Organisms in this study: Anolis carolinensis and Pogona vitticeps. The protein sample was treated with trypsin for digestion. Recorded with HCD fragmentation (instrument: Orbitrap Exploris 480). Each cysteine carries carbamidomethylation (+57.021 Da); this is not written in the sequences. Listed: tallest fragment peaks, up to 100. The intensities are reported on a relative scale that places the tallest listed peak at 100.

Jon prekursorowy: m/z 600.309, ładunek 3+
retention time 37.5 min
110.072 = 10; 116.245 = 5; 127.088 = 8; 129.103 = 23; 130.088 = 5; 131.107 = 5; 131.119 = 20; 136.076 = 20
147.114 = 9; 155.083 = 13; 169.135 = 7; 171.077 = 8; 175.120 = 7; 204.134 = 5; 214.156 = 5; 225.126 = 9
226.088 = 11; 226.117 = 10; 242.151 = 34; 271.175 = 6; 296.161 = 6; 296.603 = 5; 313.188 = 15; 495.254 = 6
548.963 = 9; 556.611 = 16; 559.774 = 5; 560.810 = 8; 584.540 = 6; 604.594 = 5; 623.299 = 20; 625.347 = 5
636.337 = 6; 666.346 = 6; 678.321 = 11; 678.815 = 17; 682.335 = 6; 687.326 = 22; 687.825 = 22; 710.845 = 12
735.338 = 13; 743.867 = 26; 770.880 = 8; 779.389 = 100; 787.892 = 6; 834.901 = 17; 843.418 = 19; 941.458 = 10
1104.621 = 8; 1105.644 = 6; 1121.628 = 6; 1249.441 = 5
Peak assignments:
y1	175.120
a2	214.156
b2-NH3	225.126
b2	242.151
b3-NH3	296.161
b3	313.188
y11²⁺	623.299
y12-H2O²⁺	678.321
y12-NH3²⁺	678.815
y12²⁺	687.326
y12²⁺ isotope	687.825
y13²⁺	743.867
y14-NH3²⁺	770.880
y14²⁺	779.389
y15-NH3²⁺	834.901
y15²⁺	843.418
ID: IQALQQEAGEAEERAR
Estimated confidence: highly likely, 90%
Modifications: none
Formula: C73H123N25O28
Explained intensity: 52%
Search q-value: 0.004
Protein's organism: Pogona vitticeps
Stretches of unproven order: Q6-A15